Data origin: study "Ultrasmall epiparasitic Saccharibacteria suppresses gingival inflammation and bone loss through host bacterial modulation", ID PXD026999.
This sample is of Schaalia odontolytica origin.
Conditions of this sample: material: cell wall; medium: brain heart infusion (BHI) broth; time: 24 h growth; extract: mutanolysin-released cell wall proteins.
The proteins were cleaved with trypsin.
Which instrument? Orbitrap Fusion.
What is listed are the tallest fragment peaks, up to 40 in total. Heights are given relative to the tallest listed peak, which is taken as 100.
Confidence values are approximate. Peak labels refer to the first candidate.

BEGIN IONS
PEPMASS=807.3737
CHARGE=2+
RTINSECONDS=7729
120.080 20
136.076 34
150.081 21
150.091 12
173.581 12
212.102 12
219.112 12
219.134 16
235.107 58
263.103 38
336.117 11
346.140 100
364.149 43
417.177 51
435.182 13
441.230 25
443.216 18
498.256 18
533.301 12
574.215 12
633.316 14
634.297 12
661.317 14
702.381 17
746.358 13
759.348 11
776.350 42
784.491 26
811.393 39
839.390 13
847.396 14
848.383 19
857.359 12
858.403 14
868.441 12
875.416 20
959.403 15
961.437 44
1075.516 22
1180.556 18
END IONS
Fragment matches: 219.134 -> y2, 263.103 -> b2, 364.149 -> b3, 435.182 -> b4, 746.358 -> b7, 875.416 -> b8, 346.140 -> b3-H2O, 417.177 -> b4-H2O, 235.107 -> a2, 336.117 -> internal GYD, 498.256 -> internal PTLEG, 661.317 -> internal PTLEGY, 120.080 -> Imm-F, 136.076 -> Imm-Y
What it could be:
1) DFTAPTLEGYDANLS, weak, 45%
2) DFTAPTLEGYDANIS, weak, 45%